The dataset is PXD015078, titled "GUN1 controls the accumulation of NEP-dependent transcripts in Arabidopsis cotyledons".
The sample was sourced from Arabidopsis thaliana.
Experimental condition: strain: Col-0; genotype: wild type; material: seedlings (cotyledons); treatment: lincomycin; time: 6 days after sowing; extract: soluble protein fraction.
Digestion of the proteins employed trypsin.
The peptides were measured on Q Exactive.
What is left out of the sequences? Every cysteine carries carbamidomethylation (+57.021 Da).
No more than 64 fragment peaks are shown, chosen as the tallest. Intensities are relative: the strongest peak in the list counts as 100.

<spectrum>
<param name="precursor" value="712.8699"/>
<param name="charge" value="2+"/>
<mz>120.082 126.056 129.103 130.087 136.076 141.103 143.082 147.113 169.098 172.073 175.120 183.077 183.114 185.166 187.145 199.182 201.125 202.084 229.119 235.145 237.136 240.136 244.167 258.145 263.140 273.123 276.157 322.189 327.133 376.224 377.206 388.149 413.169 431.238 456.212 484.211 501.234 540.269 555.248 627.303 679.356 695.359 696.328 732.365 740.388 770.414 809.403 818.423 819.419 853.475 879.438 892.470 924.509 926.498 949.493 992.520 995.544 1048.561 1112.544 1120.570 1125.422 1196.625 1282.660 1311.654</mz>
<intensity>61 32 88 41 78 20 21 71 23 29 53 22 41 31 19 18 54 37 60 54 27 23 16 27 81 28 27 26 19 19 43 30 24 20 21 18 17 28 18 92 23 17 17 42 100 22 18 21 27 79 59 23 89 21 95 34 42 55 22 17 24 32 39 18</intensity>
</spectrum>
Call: LDSNAALLSYTEK
Probability: 99%
Alternatives: none in contention
Mods: none | Calculated mass: 1423.7195 Da | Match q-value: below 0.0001 | Observed mass: 1423.725 Da | Order not fixed by the main ion series: S3-N4
Ions assigned: y1-H2O (129.103); y1-NH3 (130.087); Imm-Y (136.076); int(AA) (143.082); y1 (147.113); a2 (201.125); int(SN) (202.084); b2 (229.119); y2-H2O (258.145); int(SNA) (273.123); y2 (276.157); y3 (377.206); int(DSNA) (388.149); b4-NH3 (413.169); b5-NH3 (484.211); b5 (501.234); y4 (540.269); b6-NH3 (555.248); y5 (627.303); y6 (740.388); y7 (853.475); y8 (924.509); y9 (995.544); y11 (1196.625); y12 (1311.654)